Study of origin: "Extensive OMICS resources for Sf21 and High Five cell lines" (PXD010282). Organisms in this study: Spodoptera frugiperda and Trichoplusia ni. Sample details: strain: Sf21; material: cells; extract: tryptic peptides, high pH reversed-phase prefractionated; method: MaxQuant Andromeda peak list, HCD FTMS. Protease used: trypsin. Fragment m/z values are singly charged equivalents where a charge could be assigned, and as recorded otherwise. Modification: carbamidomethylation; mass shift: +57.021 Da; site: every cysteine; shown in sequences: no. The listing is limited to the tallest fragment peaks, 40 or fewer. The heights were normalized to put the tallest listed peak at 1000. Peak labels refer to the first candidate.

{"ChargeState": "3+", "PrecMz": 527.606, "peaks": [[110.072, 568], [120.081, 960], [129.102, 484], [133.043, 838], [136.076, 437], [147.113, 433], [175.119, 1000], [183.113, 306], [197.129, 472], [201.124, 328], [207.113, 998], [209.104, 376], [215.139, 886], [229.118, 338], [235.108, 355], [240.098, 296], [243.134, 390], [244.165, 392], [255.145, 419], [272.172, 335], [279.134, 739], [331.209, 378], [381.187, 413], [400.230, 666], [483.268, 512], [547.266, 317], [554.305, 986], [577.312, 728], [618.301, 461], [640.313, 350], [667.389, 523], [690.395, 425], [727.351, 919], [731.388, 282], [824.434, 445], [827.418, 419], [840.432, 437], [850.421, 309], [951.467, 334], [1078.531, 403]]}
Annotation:
| m/z | ion |
|---|---|
| 110.072 | immonium H |
| 133.043 | immonium C(cam) |
| 175.119 | y1+ |
| 209.104 | b2+ |
| 255.145 | y2-NH3+ |
| 272.172 | y2+ |
| 381.187 | b4+ |
| 400.230 | y4+ |
| 483.268 | y5-CH4SO+ |
| 547.266 | y5+ |
| 554.305 | y6-CH4SO+ |
| 577.312 | b6+ |
| 618.301 | y6+ |
| 667.389 | y7-CH4SO+ |
| 690.395 | b7+ |
| 731.388 | y7+ |
| 827.418 | y8-CH4SO+ |
| 850.421 | b8+ |
Proposed sequence: AHTAPVLCLAM[Oxidation]GAPR (prob. 0.99)
Molecular formula: C67H113N21O19S2 | Monoisotopic mass: 1579.7963 Da | Share of listed intensity explained: 46% | Bond coverage: 10 of 14 | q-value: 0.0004 | Observed mass: 1579.796 Da | Stretches of unproven order: A1-H2, T3-A4, P5-V6, G12-A13